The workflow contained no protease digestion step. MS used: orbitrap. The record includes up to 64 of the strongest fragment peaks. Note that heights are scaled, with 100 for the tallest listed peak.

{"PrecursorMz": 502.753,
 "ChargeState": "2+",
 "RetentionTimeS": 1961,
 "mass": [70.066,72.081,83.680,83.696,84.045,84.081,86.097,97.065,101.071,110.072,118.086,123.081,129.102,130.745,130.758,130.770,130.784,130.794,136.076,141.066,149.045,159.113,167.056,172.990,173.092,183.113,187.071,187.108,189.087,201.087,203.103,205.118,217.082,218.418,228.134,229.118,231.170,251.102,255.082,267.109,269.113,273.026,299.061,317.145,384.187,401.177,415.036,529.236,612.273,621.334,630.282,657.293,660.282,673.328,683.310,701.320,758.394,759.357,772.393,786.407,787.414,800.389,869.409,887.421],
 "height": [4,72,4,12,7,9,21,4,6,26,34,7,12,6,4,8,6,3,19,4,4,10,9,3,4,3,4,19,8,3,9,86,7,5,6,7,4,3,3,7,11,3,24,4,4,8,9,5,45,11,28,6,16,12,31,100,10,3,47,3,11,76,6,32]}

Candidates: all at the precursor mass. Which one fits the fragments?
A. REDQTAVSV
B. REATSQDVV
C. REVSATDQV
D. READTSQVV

A; REDQTAVSV.

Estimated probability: 0.99
Peak labels:
- 72.081: imm V
- 84.045: imm E-H2O
- 101.071: imm Q
- 118.086: y(1)
- 173.092: internal TA
- 187.108: y(2)-H2O
- 205.118: y(2)
- 401.177: b(3)
- 529.236: b(4)
- 612.273: b(5)-H2O
- 630.282: b(5)
- 673.328: a(6)
- 683.310: b(6)-H2O
- 701.320: b(6)
- 772.393: a(7)
- 800.389: b(7)
- 869.409: b(8)-H2O
- 887.421: b(8)